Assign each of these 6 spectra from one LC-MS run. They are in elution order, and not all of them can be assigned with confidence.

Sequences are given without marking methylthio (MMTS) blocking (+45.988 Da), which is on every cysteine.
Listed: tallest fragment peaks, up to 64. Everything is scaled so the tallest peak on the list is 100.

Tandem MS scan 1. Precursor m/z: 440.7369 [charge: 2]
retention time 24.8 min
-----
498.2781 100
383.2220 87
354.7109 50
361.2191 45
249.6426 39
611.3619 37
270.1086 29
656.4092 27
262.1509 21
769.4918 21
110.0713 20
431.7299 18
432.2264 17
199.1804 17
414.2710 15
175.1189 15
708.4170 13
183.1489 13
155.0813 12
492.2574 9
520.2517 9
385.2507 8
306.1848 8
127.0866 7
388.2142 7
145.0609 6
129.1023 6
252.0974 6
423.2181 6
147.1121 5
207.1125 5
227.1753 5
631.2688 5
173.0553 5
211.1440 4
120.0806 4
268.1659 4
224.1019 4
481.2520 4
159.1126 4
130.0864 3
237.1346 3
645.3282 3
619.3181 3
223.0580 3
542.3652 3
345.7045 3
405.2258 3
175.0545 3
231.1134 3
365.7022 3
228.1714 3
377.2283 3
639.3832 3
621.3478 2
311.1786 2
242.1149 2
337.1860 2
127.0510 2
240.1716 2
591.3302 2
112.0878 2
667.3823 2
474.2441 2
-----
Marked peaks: none
Possible sequences: unknown
Measured neutral mass: 879.459 Da

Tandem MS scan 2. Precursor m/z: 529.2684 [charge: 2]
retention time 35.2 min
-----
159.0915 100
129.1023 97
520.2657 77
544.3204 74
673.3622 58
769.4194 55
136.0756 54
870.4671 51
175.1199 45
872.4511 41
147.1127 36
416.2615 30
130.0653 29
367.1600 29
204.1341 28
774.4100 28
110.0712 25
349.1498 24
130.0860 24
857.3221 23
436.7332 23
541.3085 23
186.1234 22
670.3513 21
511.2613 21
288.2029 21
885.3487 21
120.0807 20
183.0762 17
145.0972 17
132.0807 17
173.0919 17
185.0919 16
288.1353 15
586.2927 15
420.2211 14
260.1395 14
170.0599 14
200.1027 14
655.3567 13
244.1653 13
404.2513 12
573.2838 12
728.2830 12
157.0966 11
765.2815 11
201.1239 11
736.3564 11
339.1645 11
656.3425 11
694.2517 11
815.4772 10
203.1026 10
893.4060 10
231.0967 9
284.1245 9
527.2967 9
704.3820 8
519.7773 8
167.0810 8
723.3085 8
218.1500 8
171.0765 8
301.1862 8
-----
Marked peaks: imm. H = 110.0712; y1-H2O = 129.1023; y1-NH3 = 130.0860; y1 = 147.1127; y4(2+) = 260.1395; y3 = 404.2513; precursor-H2O(2+) = 520.2657; y5 = 656.3425; b8-H2O = 893.4060
Possible sequences:
1. KESGHDKEK	50%
2. another sequence or form	50%
Measured neutral mass: 1056.522 Da

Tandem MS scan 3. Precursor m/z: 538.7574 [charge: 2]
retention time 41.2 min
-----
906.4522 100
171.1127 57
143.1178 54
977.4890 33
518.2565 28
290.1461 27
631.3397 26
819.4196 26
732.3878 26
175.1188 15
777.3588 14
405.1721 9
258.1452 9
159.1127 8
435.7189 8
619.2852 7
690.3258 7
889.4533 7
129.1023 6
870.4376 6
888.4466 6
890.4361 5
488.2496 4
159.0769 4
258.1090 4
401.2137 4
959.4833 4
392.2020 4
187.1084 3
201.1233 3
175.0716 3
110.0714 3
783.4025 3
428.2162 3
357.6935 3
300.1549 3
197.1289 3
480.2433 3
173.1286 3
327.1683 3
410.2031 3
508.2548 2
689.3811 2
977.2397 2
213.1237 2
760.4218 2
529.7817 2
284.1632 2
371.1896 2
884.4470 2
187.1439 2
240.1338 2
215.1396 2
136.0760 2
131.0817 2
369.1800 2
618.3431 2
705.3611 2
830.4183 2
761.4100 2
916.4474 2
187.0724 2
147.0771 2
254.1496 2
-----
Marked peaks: a2 = 159.0769; y1 = 175.1188; b2 = 187.0724; b3 = 300.1549; b4-H2O = 369.1800; y3 = 401.2137; y4 = 488.2496; y5 = 619.2852; y6 = 690.3258; y7 = 777.3588; y8 = 890.4361
Possible sequences:
1. ADLSAMSPER	90%
Formula: C43H73N13O17S; Calculated mass: 1075.4968 Da; Error: +3.2 ppm; Organism: Rattus norvegicus; Measured neutral mass: 1075.500 Da

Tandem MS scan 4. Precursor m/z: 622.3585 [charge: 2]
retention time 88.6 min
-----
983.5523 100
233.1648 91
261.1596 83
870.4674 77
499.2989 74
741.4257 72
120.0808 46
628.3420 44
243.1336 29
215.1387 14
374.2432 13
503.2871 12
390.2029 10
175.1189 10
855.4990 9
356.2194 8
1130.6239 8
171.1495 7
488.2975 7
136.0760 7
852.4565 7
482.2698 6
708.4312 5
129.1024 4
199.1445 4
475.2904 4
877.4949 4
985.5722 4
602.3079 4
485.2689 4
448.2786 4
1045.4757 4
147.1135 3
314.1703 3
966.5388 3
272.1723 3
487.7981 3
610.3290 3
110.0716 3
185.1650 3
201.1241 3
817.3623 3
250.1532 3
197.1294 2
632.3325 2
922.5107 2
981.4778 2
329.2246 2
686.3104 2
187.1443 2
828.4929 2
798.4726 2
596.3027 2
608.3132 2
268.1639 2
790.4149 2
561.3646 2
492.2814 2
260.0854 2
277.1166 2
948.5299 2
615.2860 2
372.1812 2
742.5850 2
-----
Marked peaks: imm. F = 120.0808; y1 = 175.1189; internal-LE-CO = 215.1387; a2 = 233.1648; internal-LE = 243.1336; b2 = 261.1596; internal-LEL = 356.2194; b3 = 374.2432; internal-FLE = 390.2029; a4 = 475.2904; y4-NH3 = 482.2698; y8(2+) = 492.2814; y4 = 499.2989; b4 = 503.2871; y5-H2O = 610.3290; y5 = 628.3420; y6 = 741.4257; y7-H2O = 852.4565; y7 = 870.4674; y8 = 983.5523; y9 = 1130.6239
Possible sequences:
1. LFLELEPQVR	98%
Formula: C58H94N14O16; Calculated mass: 1242.6972 Da; Error: +4.2 ppm; Organism: Rattus norvegicus; Measured neutral mass: 1242.702 Da

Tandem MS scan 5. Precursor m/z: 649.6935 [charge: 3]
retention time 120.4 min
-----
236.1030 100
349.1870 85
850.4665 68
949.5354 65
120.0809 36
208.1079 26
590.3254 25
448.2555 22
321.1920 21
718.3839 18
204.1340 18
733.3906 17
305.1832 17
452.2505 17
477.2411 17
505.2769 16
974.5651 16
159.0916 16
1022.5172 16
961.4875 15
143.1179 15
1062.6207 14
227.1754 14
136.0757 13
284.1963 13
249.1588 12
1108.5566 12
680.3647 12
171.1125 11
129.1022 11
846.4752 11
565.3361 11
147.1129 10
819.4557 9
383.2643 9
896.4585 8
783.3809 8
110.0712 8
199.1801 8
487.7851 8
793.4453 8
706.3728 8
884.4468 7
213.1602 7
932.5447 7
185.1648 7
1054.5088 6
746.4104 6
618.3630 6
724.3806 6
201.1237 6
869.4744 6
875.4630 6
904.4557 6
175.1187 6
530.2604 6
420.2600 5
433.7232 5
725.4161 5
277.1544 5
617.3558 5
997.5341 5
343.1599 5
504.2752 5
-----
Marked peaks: imm. F = 120.0809; a2 = 143.1179; imm. W = 159.0916; b2 = 171.1125; y1 = 175.1187; b3 = 284.1963; internal-VQD = 343.1599; b4 = 383.2643; y4 = 477.2411; y5 = 590.3254; y6 = 718.3839; b7 = 725.4161; y7 = 904.4557; y8 = 961.4875; y9 = 1108.5566
Possible sequences:
1. AVIVVQDIFGWQLSNTR at M+1	90%
Formula: C89H140N24O25; Calculated mass: 1945.0421 Da; Measured neutral mass: 1946.059 Da (M+1 peak)

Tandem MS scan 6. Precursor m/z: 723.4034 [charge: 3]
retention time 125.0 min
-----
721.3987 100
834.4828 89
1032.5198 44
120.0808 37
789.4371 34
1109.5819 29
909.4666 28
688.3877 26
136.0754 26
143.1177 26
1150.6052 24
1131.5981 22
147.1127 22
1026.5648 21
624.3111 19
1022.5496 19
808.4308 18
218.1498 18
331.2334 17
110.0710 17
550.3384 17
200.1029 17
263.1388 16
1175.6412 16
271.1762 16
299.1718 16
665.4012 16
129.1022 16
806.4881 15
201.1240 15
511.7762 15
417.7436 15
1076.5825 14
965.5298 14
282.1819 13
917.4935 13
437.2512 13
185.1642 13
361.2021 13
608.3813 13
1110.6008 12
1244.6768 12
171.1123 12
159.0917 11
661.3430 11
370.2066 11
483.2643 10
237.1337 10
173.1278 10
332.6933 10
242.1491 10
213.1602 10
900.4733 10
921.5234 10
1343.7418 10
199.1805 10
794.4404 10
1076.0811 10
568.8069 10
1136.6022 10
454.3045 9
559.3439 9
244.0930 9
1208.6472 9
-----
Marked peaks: imm. F = 120.0808; y1-H2O = 129.1022; y1 = 147.1127; a2 = 173.1278; b2 = 201.1240; b3-H2O = 282.1819; y4 = 454.3045; y10(2+) = 511.7762; y6 = 608.3813; y7 = 665.4012; y8 = 794.4404; y9 = 909.4666; y10 = 1022.5496; y11 = 1109.5819; y12 = 1208.6472
Possible sequences:
1. LSVPATFMLVSLDEGPGPPIK	90%
Formula: C100H162N22O29S; Calculated mass: 2167.1599 Da; Error: +13.1 ppm; Organism: Rattus norvegicus; Measured neutral mass: 2167.188 Da

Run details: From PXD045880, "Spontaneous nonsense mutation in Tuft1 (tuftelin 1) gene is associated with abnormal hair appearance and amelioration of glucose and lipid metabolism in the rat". The biological material was derived from Rattus norvegicus. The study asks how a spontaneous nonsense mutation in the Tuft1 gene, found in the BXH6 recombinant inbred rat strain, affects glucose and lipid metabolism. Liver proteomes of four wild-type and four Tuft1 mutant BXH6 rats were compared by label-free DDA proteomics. Recorded for this sample: strain: BXH6 recombinant inbred; material: liver; genotype: wild type. Peptides were produced with trypsin as the protease. The spectra come from Orbitrap Exploris 480, and fragmentation was by HCD.